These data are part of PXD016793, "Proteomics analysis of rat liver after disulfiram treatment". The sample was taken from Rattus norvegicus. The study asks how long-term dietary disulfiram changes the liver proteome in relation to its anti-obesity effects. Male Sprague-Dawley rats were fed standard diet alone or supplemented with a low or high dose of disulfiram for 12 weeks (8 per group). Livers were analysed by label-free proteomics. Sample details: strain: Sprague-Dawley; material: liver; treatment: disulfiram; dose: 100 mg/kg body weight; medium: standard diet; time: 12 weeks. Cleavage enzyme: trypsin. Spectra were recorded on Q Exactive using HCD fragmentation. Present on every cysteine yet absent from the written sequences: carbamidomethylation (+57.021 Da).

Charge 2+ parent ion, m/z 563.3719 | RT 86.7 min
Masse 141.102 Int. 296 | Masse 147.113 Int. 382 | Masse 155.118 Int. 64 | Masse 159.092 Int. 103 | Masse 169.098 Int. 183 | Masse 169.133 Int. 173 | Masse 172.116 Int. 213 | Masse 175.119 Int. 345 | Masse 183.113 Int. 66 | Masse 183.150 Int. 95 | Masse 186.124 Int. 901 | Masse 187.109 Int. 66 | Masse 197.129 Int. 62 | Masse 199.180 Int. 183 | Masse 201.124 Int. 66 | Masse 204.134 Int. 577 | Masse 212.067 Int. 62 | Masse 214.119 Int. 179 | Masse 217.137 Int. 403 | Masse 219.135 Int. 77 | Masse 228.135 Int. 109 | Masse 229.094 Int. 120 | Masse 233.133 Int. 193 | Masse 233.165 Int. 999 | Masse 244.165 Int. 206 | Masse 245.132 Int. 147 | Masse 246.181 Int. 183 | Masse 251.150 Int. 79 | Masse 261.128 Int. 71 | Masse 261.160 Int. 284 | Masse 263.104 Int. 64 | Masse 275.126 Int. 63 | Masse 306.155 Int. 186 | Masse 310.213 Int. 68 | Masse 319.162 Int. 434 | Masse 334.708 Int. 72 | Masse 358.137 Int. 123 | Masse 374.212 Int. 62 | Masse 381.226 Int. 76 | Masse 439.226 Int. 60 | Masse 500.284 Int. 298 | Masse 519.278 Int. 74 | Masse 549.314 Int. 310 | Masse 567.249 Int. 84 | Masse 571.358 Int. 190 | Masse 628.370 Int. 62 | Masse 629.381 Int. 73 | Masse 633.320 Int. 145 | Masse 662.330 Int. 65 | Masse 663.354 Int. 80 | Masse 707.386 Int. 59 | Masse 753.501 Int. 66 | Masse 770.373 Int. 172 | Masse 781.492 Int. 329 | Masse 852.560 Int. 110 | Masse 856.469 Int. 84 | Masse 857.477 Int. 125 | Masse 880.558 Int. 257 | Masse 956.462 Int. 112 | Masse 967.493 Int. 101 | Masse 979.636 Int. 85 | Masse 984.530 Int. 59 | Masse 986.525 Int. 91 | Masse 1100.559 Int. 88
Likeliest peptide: RLTSLPIVVK
Confidence: probable
Chemical formula: C52H96N14O13 | Calculated mass: 1124.7281 Da | Mass error: +1.0 ppm | Matched intensity: 14% | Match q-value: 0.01 | Taxon: Rattus norvegicus | Observed mass: 1124.729 Da
Explained peaks:
Masse 141.102 Int. 296 unknown | Masse 147.113 Int. 382 y1 | Masse 155.118 Int. 64 unknown | Masse 159.092 Int. 103 unknown | Masse 169.098 Int. 183 unknown | Masse 169.133 Int. 173 unknown | Masse 172.116 Int. 213 unknown | Masse 175.119 Int. 345 unknown | Masse 183.113 Int. 66 unknown | Masse 183.150 Int. 95 unknown | Masse 186.124 Int. 901 unknown | Masse 187.109 Int. 66 unknown | Masse 197.129 Int. 62 unknown | Masse 199.180 Int. 183 unknown | Masse 201.124 Int. 66 unknown | Masse 204.134 Int. 577 unknown | Masse 212.067 Int. 62 unknown | Masse 214.119 Int. 179 unknown | Masse 217.137 Int. 403 unknown | Masse 219.135 Int. 77 unknown | Masse 228.135 Int. 109 unknown | Masse 229.094 Int. 120 unknown | Masse 233.133 Int. 193 unknown | Masse 233.165 Int. 999 unknown | Masse 244.165 Int. 206 unknown | Masse 245.132 Int. 147 unknown | Masse 246.181 Int. 183 y2 | Masse 251.150 Int. 79 unknown | Masse 261.128 Int. 71 unknown | Masse 261.160 Int. 284 unknown | Masse 263.104 Int. 64 unknown | Masse 275.126 Int. 63 unknown | Masse 306.155 Int. 186 unknown | Masse 310.213 Int. 68 unknown | Masse 319.162 Int. 434 unknown | Masse 334.708 Int. 72 b6²⁺ | Masse 358.137 Int. 123 unknown | Masse 374.212 Int. 62 unknown | Masse 381.226 Int. 76 unknown | Masse 439.226 Int. 60 unknown | Masse 500.284 Int. 298 unknown | Masse 519.278 Int. 74 unknown | Masse 549.314 Int. 310 unknown | Masse 567.249 Int. 84 unknown | Masse 571.358 Int. 190 b5 | Masse 628.370 Int. 62 unknown | Masse 629.381 Int. 73 unknown | Masse 633.320 Int. 145 unknown | Masse 662.330 Int. 65 unknown | Masse 663.354 Int. 80 unknown | Masse 707.386 Int. 59 unknown | Masse 753.501 Int. 66 a7 | Masse 770.373 Int. 172 unknown | Masse 781.492 Int. 329 b7 | Masse 852.560 Int. 110 unknown | Masse 856.469 Int. 84 unknown | Masse 857.477 Int. 125 unknown | Masse 880.558 Int. 257 b8 | Masse 956.462 Int. 112 unknown | Masse 967.493 Int. 101 unknown | Masse 979.636 Int. 85 b9 | Masse 984.530 Int. 59 unknown | Masse 986.525 Int. 91 unknown | Masse 1100.559 Int. 88 unknown